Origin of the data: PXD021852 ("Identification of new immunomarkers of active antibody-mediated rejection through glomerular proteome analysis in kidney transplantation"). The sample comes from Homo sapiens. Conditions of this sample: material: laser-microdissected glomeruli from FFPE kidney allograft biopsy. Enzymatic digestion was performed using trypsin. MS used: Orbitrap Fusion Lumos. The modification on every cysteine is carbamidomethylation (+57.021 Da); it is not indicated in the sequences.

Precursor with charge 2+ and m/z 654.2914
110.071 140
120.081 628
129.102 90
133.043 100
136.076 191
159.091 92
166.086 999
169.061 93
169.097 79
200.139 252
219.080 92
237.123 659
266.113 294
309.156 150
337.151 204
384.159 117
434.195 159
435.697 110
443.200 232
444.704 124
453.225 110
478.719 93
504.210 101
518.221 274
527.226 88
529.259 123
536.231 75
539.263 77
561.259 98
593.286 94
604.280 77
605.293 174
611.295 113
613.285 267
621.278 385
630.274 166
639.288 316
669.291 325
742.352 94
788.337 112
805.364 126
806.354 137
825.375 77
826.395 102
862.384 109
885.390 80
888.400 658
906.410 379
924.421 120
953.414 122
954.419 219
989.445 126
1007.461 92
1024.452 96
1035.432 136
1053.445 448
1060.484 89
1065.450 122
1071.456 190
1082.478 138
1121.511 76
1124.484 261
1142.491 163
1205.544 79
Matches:
1. EGPAFHPSTM(+15.99)AF | firm
PTMs: oxidation on M10
Molecular formula: C59H82N14O18S
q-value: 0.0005
From protein: Desmoglein-4 (DSG4, Q86SJ6)
Location: 381-392
Organism: Homo sapiens
Observed mass: 1306.568 Da
Residues the ladder does not order: E1-G2, P7-T9
Ions assigned: 110.071 = H immonium, 120.081 = F immonium, 166.086 = y1, 169.061 = b2-H2O, 169.097 = internal-PA, 219.080 = internal-M(+15.99)A, 237.123 = y2, 266.113 = b3-H2O, 337.151 = b4-H2O, 384.159 = y3, 453.225 = internal-PAFH, 504.210 = internal-PSTM(+15.99)A, 527.226 = b10-H2O++, 529.259 = y10-CH4SO++, 536.231 = b10++, 561.259 = y10++, 605.293 = y6-CH4SO, 611.295 = a6, 621.278 = b6-H2O, 639.288 = b6, 669.291 = y6, 742.352 = y7-CH4SO, 788.337 = y7-H2O, 805.364 = b8-H2O, 806.354 = y7, 906.410 = b9-H2O, 924.421 = b9, 953.414 = y8, 1007.461 = b10-CH4SO, 1024.452 = y9, 1053.445 = b10-H2O, 1071.456 = b10, 1121.511 = y10, 1124.484 = b11-H2O, 1142.491 = b11